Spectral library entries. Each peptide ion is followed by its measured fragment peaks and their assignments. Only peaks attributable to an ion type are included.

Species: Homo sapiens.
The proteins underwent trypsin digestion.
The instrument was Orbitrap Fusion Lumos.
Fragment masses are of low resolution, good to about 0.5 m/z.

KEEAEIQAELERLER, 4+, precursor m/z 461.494
158.16|3 "y1-NH3"
175.17|29 "y1"
240.21|8 "b2-H2O"
258.16|8 "b2"
287.26|11 "y4++ or y2-NH3"
369.18|7 "b3-H2O"
387.24|7 "b3"
408.45|25 "y6++"
417.28|8 "y3"
458.31|15 "b4"
472.97|21 "y7++"
508.52|100 "y8++"
569.37|9 "b5-H2O"
572.60|64 "y9++"
587.36|51 "b5"
588.33|14 "b5 isotope"
629.04|7 "y10++"
672.45|4 "a6"
682.40|5 "b6-H2O"
700.40|14 "b6"
701.50|5 "b6 isotope"
Conf.: secure, 99%

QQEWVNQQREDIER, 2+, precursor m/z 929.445
159.15|3 "immonium W"
175.17|13 "y1"
240.15|5 "b2-NH3"
257.13|2 "b2"
369.18|3 "b3-NH3"
386.15|3 "b3"
417.28|21 "y3"
418.26|1 "y3 isotope"
532.38|3 "y4"
555.38|3 "b4-NH3"
661.50|3 "y5"
737.04|9 "y11++"
920.82|100 "precursor-H2O++"
1056.68|2 "y8-NH3"
1170.70|5 "y9-NH3"
1171.70|3 "y9-NH3 isotope"
1269.71|5 "y10-NH3"
1424.80|4 "b11-NH3"
1425.78|2 "b11-NH3 isotope"
1441.82|12 "b11"
1442.78|6 "b11 isotope"
1584.87|2 "y12-NH3"
1585.95|1 "y12-NH3 isotope"
1683.96|4 "b13"
1685.04|3 "b13 isotope"
Conf.: secure, 99%